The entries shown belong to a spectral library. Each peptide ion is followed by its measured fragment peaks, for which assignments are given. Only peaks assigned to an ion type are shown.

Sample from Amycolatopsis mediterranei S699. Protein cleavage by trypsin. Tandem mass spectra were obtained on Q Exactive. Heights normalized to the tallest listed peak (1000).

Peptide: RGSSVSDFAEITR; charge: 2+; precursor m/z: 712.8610
112.09, Intensität 37 immonium R-NH3
120.08, Intensität 33 immonium F
157.11, Intensität 101 y1-H2O
158.09, Intensität 80 y1-NH3
175.12, Intensität 402 y1
215.14, Intensität 117 int. IT
259.14, Intensität 153 y2-NH3
372.22, Intensität 34 y3-NH3
389.25, Intensität 153 y3
672.30, Intensität 85 b7-NH3
689.32, Intensität 619 b7
703.86, Intensität 229 precursor-H2O^2
704.35, Intensität 1000 precursor-NH3^2
736.40, Intensität 513 y6
836.40, Intensität 75 b8
907.42, Intensität 84 b9
938.46, Intensität 80 y8
1036.47, Intensität 327 b10
1149.56, Intensität 53 b11
1250.59, Intensität 48 b12
1268.61, Intensität 138 y12
Chance of being right: 99%

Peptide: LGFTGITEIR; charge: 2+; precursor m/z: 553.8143
84.04, Intensität 18 immonium E-H2O
86.10, Intensität 604 immonium L/I
120.08, Intensität 1000 immonium F
143.12, Intensität 64 a2
159.08, Intensität 12 int. TG
171.11, Intensität 129 b2
175.12, Intensität 127 y1
221.13, Intensität 90 int. FT-CO
231.11, Intensität 17 int. FT-H2O
249.12, Intensität 83 int. FT
272.16, Intensität 13 int. TGI
288.13, Intensität 56 int. GFT-H2O
288.20, Intensität 167 y2
306.14, Intensität 48 int. GFT
318.18, Intensität 51 b3
401.21, Intensität 26 b4-H2O
417.24, Intensität 14 y3
518.29, Intensität 178 y4
631.37, Intensität 70 y5
688.40, Intensität 344 y6
789.44, Intensität 285 y7
936.50, Intensität 23 y8
993.53, Intensität 46 y9
Chance of being right: 99%